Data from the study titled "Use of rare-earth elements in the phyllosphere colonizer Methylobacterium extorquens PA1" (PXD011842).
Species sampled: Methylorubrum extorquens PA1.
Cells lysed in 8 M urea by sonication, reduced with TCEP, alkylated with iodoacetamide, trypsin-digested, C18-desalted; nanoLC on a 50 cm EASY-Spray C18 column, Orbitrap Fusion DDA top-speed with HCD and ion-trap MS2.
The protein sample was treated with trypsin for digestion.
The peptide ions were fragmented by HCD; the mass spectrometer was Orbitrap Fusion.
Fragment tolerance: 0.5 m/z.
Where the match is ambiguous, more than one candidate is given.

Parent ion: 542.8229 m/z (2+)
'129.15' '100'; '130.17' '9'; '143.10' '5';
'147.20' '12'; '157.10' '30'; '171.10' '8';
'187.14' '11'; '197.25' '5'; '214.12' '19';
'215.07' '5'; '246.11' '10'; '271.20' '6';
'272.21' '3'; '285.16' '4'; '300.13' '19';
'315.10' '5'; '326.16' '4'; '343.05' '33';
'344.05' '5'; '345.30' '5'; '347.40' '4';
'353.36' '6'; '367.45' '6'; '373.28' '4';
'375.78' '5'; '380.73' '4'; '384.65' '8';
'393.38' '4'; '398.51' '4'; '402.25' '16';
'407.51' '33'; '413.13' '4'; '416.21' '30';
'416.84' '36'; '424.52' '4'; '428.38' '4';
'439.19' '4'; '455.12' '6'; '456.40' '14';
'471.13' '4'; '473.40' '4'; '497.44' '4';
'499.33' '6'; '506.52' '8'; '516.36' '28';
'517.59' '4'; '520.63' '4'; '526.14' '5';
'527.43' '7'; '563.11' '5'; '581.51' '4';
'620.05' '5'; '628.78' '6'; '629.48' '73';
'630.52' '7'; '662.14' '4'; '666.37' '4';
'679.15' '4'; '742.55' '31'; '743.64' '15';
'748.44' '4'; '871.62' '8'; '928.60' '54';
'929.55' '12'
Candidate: [+43.0058]-IGEILNGVVK
Estimated confidence: 0.80
Lower-ranked matches: something unlisted (prob. 0.20)
Observed mass: 1083.631 Da
Peak assignments:
| m/z | ion |
|---|---|
| 129.15 | a1 |
| 629.48 | y6 |
| 928.60 | y9 |
| 343.05 | b3 |
| 742.55 | y7 |
| 157.10 | b1 |
| 516.36 | y5 |
| 214.12 | b2 |
| 402.25 | y4 |
| 743.64 | y7 M+1 |
| 456.40 | b4 |
| 929.55 | y9 M+1 |
| 147.20 | y1 |
| 246.11 | y2 |
| 871.62 | y8 |
| 630.52 | y6 M+1 |
| 499.33 | y5-17 |
| 345.30 | y3 |
| 428.38 | a4 |
| 666.37 | b6-17 |